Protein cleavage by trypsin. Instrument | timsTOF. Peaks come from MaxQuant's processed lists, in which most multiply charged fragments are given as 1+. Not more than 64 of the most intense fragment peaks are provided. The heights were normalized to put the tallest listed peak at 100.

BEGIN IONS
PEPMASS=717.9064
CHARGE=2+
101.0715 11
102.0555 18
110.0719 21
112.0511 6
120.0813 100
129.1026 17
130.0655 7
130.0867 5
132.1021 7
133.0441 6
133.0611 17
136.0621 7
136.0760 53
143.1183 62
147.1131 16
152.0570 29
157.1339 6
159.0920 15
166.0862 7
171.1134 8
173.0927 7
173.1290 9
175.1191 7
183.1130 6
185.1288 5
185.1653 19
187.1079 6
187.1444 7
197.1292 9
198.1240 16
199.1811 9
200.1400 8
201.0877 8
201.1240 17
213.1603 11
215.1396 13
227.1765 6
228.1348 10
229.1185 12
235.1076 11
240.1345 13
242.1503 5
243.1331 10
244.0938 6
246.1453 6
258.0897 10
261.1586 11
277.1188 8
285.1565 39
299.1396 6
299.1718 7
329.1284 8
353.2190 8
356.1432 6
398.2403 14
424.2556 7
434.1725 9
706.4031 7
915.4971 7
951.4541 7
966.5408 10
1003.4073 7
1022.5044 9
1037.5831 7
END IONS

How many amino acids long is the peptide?
Residue count: 12.

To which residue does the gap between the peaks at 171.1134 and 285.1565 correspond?
Between the peaks lies a gap of 114.0431, matching asparagine (N), for which the residue mass is 114.0429.

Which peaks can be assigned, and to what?
147.1131 = y1 | 261.1586 = y2 | 966.5408 = y8 | 1037.5831 = y9 | 171.1134 = b1 | 285.1565 = b2 | 398.2403 = b3 | 129.1026 = y1-H2O | 130.0867 = y1-NH3 | 143.1183 = a1 | 299.1718 = NLA internal | 120.0813 = F immonium

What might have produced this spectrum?
[+57.0215]-LNLAFIANLFNK (strong)

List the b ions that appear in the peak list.
b1, b2 and b3.